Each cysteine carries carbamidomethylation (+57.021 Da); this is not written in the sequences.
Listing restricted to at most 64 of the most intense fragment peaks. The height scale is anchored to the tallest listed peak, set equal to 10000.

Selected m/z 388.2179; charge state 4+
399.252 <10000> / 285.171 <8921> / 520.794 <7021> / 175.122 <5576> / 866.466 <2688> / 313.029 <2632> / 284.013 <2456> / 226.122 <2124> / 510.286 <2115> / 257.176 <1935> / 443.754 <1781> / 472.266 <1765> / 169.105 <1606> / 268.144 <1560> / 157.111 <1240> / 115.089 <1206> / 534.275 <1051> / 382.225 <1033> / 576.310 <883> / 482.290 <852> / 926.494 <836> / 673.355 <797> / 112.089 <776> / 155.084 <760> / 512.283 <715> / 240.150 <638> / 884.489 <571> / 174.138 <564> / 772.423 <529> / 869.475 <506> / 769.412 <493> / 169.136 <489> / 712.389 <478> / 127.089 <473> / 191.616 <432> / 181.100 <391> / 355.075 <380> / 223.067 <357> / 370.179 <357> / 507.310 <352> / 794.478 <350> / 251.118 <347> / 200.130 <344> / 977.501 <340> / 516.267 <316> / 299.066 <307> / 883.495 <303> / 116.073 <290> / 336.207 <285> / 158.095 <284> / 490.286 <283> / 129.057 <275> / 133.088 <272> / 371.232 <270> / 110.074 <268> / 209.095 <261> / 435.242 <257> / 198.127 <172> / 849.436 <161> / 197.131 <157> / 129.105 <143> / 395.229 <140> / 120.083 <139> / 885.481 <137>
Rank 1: RQPQPGPVRFPDR 0.99
Modified residues: none
Calculated monoisotopic mass: 1548.8273 Da
Backbone bonds with an ion: 8 of 12
Protein match: A disintegrin and metalloproteinase with thrombospondin motifs 12 (ADAMTS12, P58397)
Position in protein: 28-40
Protein's organism: Homo sapiens
Neutral mass: 1548.842 Da
Stretches of unproven order: R1-Q2, V8-R9, F10-D12
Peaks accounted for:
399.252 <10000> "unassigned" / 285.171 <8921> "b2" / 520.794 <7021> "y9^2+" / 175.122 <5576> "y1" / 866.466 <2688> "unassigned" / 313.029 <2632> "unassigned" / 284.013 <2456> "unassigned" / 226.122 <2124> "int QP" / 510.286 <2115> "b4" / 257.176 <1935> "a2" / 443.754 <1781> "y7^2+" / 472.266 <1765> "y8^2+" / 169.105 <1606> "unassigned" / 268.144 <1560> "b2-NH3" / 157.111 <1240> "y1-H2O" / 115.089 <1206> "unassigned" / 534.275 <1051> "y4" / 382.225 <1033> "b3" / 576.310 <883> "y10-NH3^2+" / 482.290 <852> "a4" / 926.494 <836> "y8-NH3" / 673.355 <797> "y5-NH3" / 112.089 <776> "imm R-NH3" / 155.084 <760> "int PG" / 512.283 <715> "y9-NH3^2+" / 240.150 <638> "unassigned" / 884.489 <571> "unassigned" / 174.138 <564> "unassigned" / 772.423 <529> "y6-NH3" / 869.475 <506> "y7-NH3" / 769.412 <493> "unassigned" / 169.136 <489> "int PV-CO" / 712.389 <478> "int PVRFPD" / 127.089 <473> "int PG-CO" / 191.616 <432> "b3^2+" / 181.100 <391> "unassigned" / 355.075 <380> "unassigned" / 223.067 <357> "unassigned" / 370.179 <357> "y3-NH3" / 507.310 <352> "int PGPVR" / 794.478 <350> "unassigned" / 251.118 <347> "unassigned" / 200.130 <344> "unassigned" / 977.501 <340> "unassigned" / 516.267 <316> "y4-H2O" / 299.066 <307> "unassigned" / 883.495 <303> "unassigned" / 116.073 <290> "unassigned" / 336.207 <285> "unassigned" / 158.095 <284> "y1-NH3" / 490.286 <283> "unassigned" / 129.057 <275> "unassigned" / 133.088 <272> "unassigned" / 371.232 <270> "unassigned" / 110.074 <268> "unassigned" / 209.095 <261> "unassigned" / 435.242 <257> "y7-NH3^2+" / 198.127 <172> "int QP-CO" / 849.436 <161> "unassigned" / 197.131 <157> "int PV" / 129.105 <143> "unassigned" / 395.229 <140> "y6^2+" / 120.083 <139> "imm F" / 885.481 <137> "unassigned"

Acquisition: Organism: Homo sapiens. The peptide ions were fragmented by HCD.